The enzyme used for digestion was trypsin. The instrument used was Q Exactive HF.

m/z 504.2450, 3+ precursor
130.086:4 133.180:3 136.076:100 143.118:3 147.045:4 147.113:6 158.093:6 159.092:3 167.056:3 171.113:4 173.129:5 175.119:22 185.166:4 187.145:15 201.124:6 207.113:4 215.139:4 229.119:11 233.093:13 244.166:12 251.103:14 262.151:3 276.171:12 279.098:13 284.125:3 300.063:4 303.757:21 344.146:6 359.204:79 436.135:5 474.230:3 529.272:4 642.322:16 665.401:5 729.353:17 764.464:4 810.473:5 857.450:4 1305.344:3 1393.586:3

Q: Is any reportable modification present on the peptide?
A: No, none.

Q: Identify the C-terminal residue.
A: Arginine [R].

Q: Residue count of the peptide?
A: Its length is 13 residues.

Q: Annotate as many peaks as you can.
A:
136.076 imm. Y
158.093 y1-NH3
175.119 y1
201.124 internal-DL-CO
229.119 internal-DL
251.103 a2
262.151 y2
276.171 internal-FK
279.098 b2
284.125 internal-PAD
344.146 internal-DLD
359.204 y3
474.230 y4
642.322 y6
729.353 y7
857.450 y8

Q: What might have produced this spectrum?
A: YDLDFKSPADPSR 0.99

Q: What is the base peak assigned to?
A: The ion imm. Y gives the peak at m/z 136.076; it corresponds to the immonium ion of tyrosine.

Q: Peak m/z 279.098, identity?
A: m/z 279.098: b2, the first 2 residues (YD), charge 1+.